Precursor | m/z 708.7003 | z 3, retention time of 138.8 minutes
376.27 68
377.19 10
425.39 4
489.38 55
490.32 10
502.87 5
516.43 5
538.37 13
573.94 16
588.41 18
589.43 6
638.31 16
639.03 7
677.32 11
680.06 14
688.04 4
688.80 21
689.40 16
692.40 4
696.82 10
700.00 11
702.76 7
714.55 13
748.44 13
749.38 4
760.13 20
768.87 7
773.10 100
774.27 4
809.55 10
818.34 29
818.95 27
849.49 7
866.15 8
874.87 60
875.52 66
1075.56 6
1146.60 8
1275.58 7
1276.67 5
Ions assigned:
mz,ion
376.27,y1 +K(tmt)
489.38,y2 +L
588.41,y3 +V
748.44,y4 +C(cam)
849.49,y5 +T
425.39,y5 2+
502.87,b8 2+
1075.56,b9 +A
538.37,b9 2+
1146.60,b10 +A
573.94,b10 2+
1275.58,b11 +E
638.31,b11 2+
688.80,b12 2+ +T
768.87,b13 2+ +C(cam)
818.34,b14 2+ +V
874.87,b15 2+ +L
680.06,b12-H2O 2+
760.13,b13-H2O 2+
809.55,b14-H2O 2+
866.15,b15-H2O 2+
702.76,prec-H2O 3+
377.19,y1 isotope
490.32,y2 isotope
589.43,y3 isotope
749.38,y4 isotope
1276.67,b11 isotope
Sequence: (tmt)-IGSDGSEEAAETC(cam)VLK(tmt)
Posterior probability: 99%
Lower-ranked matches: none in contention
Formula: C83[13C]8H152N20[15N]2O33S
Theoretical neutral mass: 2123.0822 Da
Matched intensity: 62%
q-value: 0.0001
Observed mass: 2123.079 Da
Order not fixed by the main ion series: I1-E8

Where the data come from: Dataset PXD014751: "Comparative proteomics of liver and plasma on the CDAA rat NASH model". Species of origin: Rattus norvegicus. The sample: strain: Han Wistar (RjHan:WI); time: 12 weeks on diet; diet: CDAA and CSAA animals mixed in one TMT plex. The sample was digested using trypsin. Mass spectrometer: Orbitrap Fusion Lumos. Fragmentation method: CID. Expect fragment mass errors of up to 0.5 m/z.